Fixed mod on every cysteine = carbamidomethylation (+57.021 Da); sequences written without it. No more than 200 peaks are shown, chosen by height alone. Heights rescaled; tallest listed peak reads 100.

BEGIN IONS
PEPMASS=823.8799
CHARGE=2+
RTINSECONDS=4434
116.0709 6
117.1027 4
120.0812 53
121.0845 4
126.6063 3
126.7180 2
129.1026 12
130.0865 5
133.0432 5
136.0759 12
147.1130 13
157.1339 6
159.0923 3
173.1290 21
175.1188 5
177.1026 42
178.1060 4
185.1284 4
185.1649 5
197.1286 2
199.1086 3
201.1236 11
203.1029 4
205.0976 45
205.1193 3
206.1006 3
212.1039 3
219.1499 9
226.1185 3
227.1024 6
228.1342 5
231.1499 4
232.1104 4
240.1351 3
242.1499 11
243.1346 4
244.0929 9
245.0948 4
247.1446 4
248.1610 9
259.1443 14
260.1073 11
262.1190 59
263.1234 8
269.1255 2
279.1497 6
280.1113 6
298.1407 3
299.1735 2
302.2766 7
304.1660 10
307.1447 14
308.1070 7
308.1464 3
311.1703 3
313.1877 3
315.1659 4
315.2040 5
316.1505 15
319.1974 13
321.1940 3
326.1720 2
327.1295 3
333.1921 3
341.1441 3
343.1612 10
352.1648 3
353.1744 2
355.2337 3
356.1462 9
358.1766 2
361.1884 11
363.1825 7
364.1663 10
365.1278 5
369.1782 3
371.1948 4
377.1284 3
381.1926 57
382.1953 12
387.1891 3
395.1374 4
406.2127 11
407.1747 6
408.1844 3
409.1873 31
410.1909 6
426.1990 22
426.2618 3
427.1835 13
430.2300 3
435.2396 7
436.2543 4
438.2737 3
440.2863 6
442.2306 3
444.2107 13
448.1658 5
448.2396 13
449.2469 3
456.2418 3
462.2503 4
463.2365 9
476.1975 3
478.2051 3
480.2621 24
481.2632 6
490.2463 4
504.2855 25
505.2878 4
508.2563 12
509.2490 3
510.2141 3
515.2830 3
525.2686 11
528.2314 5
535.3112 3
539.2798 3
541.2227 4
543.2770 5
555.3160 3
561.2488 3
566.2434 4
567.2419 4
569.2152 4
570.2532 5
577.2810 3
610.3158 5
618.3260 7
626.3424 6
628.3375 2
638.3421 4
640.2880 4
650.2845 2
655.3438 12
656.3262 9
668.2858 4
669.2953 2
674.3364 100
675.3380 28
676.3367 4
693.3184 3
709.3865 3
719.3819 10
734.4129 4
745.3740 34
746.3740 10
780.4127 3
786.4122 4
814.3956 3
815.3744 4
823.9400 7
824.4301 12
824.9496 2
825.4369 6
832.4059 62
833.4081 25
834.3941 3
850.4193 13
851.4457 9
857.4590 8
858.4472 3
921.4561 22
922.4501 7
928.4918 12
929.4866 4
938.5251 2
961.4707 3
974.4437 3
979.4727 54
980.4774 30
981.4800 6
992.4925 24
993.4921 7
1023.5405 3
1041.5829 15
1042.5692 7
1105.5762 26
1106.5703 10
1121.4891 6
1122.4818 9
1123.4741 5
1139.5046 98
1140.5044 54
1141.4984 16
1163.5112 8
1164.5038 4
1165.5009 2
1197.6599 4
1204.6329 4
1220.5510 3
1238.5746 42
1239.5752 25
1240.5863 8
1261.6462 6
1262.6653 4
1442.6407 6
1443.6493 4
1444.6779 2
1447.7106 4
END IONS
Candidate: GFGFVCFSAPEEATK (0.99)
Modifications: only the fixed ones; Formula: C75H107N17O23S; Matched intensity: 60%; Cleavages seen: 13 of 14; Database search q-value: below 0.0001; Organism: Ectocarpus siliculosus; Observed mass: 1645.745 Da; Stretches of unproven order: G1-F2
Ions assigned: y1 = 147.1130; y2 = 248.1610; y3 = 319.1974; y4 = 448.2396; y5 = 577.2810; y6 = 674.3364; y7 = 745.3740; y8 = 832.4059; y9 = 979.4727; y10 = 1139.5046; y10^2+ = 570.2532; y11 = 1238.5746; y12^2+ = 693.3184; b2 = 205.0976; b3 = 262.1190; b4 = 409.1873; b5 = 508.2563; b6 = 668.2858; y1-18 = 129.1026; y1-17 = 130.0865; y4-18 = 430.2300; y6-18 = 656.3262; y8-18 = 814.3956; y9-18 = 961.4707; y10-18 = 1121.4891; y10-17 = 1122.4818; y10-18^2+ = 561.2488; a2 = 177.1026; a4 = 381.1926; a5 = 480.2621; a6 = 640.2880; p-17^2+ = 815.3744; int PE-28 = 199.1086; int FV-28 = 219.1499; int PE = 227.1024; int VC-28 = 232.1104; int FV = 247.1446; int VC = 260.1073; int CF-28 = 280.1113; int APE = 298.1407; int GFV = 304.1660; int CF = 308.1070; int FGF = 352.1648; int PEE = 356.1462; int CFS-18 = 377.1284; int CFS = 395.1374; int FVC = 407.1747; int APEE = 427.1835; int PEEAT = 528.2314; F immonium = 120.0812; C(cam) immonium = 133.0432; F immonium M+1 = 121.0845; a2 M+1 = 178.1060; b2 M+1 = 206.1006; b3 M+1 = 263.1234; a4 M+1 = 382.1953; b4 M+1 = 410.1909; y4 M+1 = 449.2469; a5 M+1 = 481.2632; b6 M+1 = 669.2953; y6 M+1 = 675.3380; y6 M+2 = 676.3367; y7 M+1 = 746.3740; y8 M+1 = 833.4081; y9 M+1 = 980.4774; y9 M+2 = 981.4800; y10 M+1 = 1140.5044; y10 M+2 = 1141.4984; y11 M+1 = 1239.5752; y11 M+2 = 1240.5863
Apparently also in the isolation window: TVDAGVLAAMTNPM[Oxidation]LK [z=2] - b2 = 201.1236; b3 = 316.1505; b4 = 387.1891; b5 = 444.2107; y4 = 504.2855; b6 = 543.2770; y5 = 618.3260; y7 = 850.4193; y8 = 921.4561; y9 = 992.4925; y10 = 1105.5762

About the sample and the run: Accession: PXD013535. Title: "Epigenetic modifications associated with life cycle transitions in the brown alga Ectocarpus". Organism: Ectocarpus siliculosus. Proteins were proteolysed with trypsin. Mass spectrometer: Q Exactive HF-X. Fragmentation method: HCD.